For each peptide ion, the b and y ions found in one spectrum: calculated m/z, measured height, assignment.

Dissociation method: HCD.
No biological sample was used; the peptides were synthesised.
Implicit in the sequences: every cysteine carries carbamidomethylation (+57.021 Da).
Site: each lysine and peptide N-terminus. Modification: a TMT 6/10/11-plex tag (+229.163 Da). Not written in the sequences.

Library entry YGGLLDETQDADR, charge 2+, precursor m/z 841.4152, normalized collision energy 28
175.119	93	y1
290.146	3	y2
361.183	100	y3
393.234	31	b1
450.255	11	b2
476.210	5	y4
507.276	9	b3
604.269	4	y5
620.361	22	b4
705.316	22	y6
733.445	21	b5
834.359	72	y7
848.472	98	b6
949.386	12	y8
977.514	24	b7
1062.470	11	y9
1078.562	7	b8
1232.575	7	y11
1289.597	20	y12
1321.647	33	b10
1507.711	19	b12

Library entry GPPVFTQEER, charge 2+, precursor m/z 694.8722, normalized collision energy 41
175.119	90	y1
287.192	100	b1
304.162	81	y2
384.244	26	b2
433.204	8	y3
481.297	4	b3
503.254	5	y8^2
551.780	14	y9^2
561.263	8	y4
580.366	92	b4
662.310	15	y5
727.434	51	b5
809.379	29	y6
828.482	20	b6
908.447	13	y7
956.540	13	b7
1005.500	41	y8
1102.553	44	y9

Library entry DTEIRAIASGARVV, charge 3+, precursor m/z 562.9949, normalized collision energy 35
118.086	3	y1
217.155	4	y2
345.197	12	b1
422.740	12	b5^2
446.245	6	b2
458.258	3	b6^2
500.307	2	y10^2
501.314	8	y5
514.801	3	b7^2
550.319	4	b8^2
556.849	100	y11^2
575.287	57	b3
588.346	12	y6
593.835	5	b9^2
622.346	13	b10^2
657.864	10	b11^2
659.383	20	y7
671.894	20	y13^2
688.371	5	b4
772.468	7	y8
843.505	13	y9

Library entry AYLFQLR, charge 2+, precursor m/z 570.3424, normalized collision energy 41
175.119	71	y1
288.203	10	y2
301.207	33	b1
416.262	5	y3
464.271	74	b2
563.330	11	y4
577.355	100	b3
676.414	11	y5
724.423	47	b4
839.477	17	y6
852.482	22	b5

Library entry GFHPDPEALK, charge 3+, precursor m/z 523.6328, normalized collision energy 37
245.184	1	y2^2
286.163	25	b3^2
287.192	12	b1
334.690	3	b4^2
376.276	52	y1
392.203	98	b5^2
393.750	27	y5^2
434.260	79	b2
440.729	2	b6^2
489.360	42	y2
499.790	1	y7^2
505.251	7	b7^2
540.769	2	b8^2
560.397	70	y3
571.319	100	b3
689.440	31	y4
783.399	26	b5
786.492	79	y5
901.519	6	y6
998.572	2	y7

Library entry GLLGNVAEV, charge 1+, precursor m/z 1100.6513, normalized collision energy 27
287.192	6	b1
400.276	29	b2
513.360	49	b3
570.381	20	b4
684.424	57	b5
701.383	3	y7
783.493	100	b6
814.467	2	y8
854.530	70	b7
983.572	92	b8

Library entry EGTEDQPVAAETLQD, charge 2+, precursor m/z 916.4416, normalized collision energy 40
134.045	6	y1
262.103	13	y2
359.213	9	b1
416.234	5	b2
517.282	12	b3
646.325	24	b4
761.352	72	b5
889.410	100	b6
986.463	10	b7
1085.531	14	b8
1156.568	9	b9
1227.605	4	b10
1356.648	2	b11

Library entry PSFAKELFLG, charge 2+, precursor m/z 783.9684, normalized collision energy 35
189.123	3	y2
414.255	14	b2
495.313	12	b5^2
559.834	89	b6^2
561.323	13	b3
616.376	100	b7^2
632.361	12	b4
689.910	95	b8^2
746.452	34	b9^2
935.576	9	y6
1006.613	9	y7
1153.682	4	y8
1240.714	3	y9

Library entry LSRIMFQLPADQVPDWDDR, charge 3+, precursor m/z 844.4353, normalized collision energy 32
175.119	41	y1
290.146	69	y2
293.697	6	b3^2
343.254	8	b1
405.173	4	y3
415.760	5	b5^2
489.294	9	b6^2
553.323	78	b7^2
586.387	7	b3
591.252	63	y4
609.865	66	b8^2
657.291	13	y11^2
658.392	11	b9^2
693.910	19	b10^2
713.833	7	y12^2
751.424	100	b11^2
803.332	80	y6
815.453	84	b12^2
864.987	56	b13^2
902.400	10	y7
971.027	36	b15^2
1030.459	22	y8
1105.639	13	b7
1121.580	17	b17^2
1145.486	8	y9
1216.523	8	y10
1218.723	22	b8
1313.576	27	y11

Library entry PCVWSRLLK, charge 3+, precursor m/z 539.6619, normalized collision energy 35
245.184	3	y2^2
376.276	100	y1
379.776	6	y4^2
423.292	8	y5^2
487.254	28	b2
489.360	82	y2
516.332	11	y6^2
564.813	9	b7^2
586.322	70	b3
602.444	61	y3
621.355	13	b8^2
645.881	16	y8^2
772.401	30	b4
845.577	3	y5
859.433	13	b5
1031.656	5	y6

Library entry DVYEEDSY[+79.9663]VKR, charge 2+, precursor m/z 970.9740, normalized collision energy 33
175.119	59	y1
345.197	100	b1
444.266	56	b2
481.257	7	y5^2
532.377	10	y2
607.329	29	b3
631.445	8	y3
736.371	41	b4
749.345	12	y9^2
798.879	47	y10^2
865.414	28	b5
883.918	27	b10^2
961.507	90	y5
980.441	86	b6
1067.473	5	b7
1076.534	18	y6
1205.577	16	y7
1334.619	8	y8
1497.682	15	y9
1596.751	11	y10
1766.829	12	b10